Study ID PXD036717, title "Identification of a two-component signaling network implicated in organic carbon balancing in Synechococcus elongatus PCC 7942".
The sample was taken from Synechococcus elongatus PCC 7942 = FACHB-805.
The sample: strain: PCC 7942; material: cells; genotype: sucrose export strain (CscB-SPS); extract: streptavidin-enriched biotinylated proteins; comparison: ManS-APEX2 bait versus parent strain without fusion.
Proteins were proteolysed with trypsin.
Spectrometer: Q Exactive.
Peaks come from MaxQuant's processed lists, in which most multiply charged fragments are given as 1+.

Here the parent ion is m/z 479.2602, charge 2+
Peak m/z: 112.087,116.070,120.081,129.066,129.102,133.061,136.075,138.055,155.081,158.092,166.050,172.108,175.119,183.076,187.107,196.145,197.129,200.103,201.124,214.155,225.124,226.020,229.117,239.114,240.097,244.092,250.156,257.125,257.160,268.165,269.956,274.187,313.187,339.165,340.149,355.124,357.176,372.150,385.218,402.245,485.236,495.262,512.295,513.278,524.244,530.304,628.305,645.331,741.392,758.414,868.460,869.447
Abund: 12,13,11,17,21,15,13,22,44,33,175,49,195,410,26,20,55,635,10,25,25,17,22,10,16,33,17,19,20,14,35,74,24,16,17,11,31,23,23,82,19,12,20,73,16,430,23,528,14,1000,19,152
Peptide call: AQLDQQVR
How sure: 99%
PTMs: none; Chemical formula: C39H68N14O14; Precursor mass error: +2.0 ppm; Explained intensity: 86%; Protein: Band 7 protein (SEA0026, Q54705); Residues: 278-285; Organism: Synechococcus elongatus
Fragment ions: 758.414 [y6] | 200.103 [b2] | 645.331 [y5] | 530.304 [y4] | 183.076 [b2-17] | 175.119 [y1] | 869.447 [y7-17] | 402.245 [y3] | 274.187 [y2] | 513.278 [y4-17] | 172.108 [a2] | 244.092 [internal DQ] | 158.092 [y1-17] | 357.176 [internal QLD] | 313.187 [b3] | 628.305 [y5-17] | 372.150 [internal DQQ] | 385.218 [y3-17] | 229.117 [internal LD] | 257.160 [y2-17] | 512.295 [y4-18] | 868.460 [y7-18] | 257.125 [internal QQ] | 485.236 [internal QLDQ] | 741.392 [y6-17] | 112.087 [imm. R-17] | 201.124 [internal LD-28]